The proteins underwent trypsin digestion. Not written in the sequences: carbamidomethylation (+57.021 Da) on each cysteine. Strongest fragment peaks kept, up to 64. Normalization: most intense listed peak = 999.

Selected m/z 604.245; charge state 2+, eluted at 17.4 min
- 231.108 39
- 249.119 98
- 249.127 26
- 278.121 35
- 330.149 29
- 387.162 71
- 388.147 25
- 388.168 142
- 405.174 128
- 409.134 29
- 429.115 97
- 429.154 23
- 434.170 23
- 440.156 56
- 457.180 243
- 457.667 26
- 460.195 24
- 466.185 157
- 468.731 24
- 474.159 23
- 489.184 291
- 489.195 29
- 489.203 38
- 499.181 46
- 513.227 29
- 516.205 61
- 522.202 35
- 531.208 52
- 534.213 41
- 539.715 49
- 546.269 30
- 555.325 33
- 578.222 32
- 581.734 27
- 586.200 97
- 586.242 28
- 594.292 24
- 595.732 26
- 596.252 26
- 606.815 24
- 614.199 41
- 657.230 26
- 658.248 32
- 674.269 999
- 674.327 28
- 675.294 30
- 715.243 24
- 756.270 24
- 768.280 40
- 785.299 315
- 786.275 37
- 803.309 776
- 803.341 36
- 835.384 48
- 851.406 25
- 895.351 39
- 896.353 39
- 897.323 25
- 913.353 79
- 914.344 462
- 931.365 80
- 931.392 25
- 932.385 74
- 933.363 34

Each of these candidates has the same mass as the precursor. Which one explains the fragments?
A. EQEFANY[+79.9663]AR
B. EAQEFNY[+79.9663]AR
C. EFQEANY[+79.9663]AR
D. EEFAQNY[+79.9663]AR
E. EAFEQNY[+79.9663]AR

C.

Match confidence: 99%
Peaks accounted for: a2 = 249.127, b3-18 = 387.162, b3-17 = 388.147, b3 = 405.174, int(ANY[+79.9663]) = 429.115, y7-18^2+ = 457.180, y7-17^2+ = 457.667, y7^2+ = 466.185, y3 = 489.184, b4-18 = 516.205, y8-17^2+ = 531.208, b4 = 534.213, y8^2+ = 539.715, y4-17 = 586.200, prec-17^2+ = 595.732, y5-17 = 657.230, y5 = 674.269, y6-18 = 785.299, y6-17 = 786.275, y6 = 803.309, y7-18 = 913.353, y7-17 = 914.344, y7 = 931.365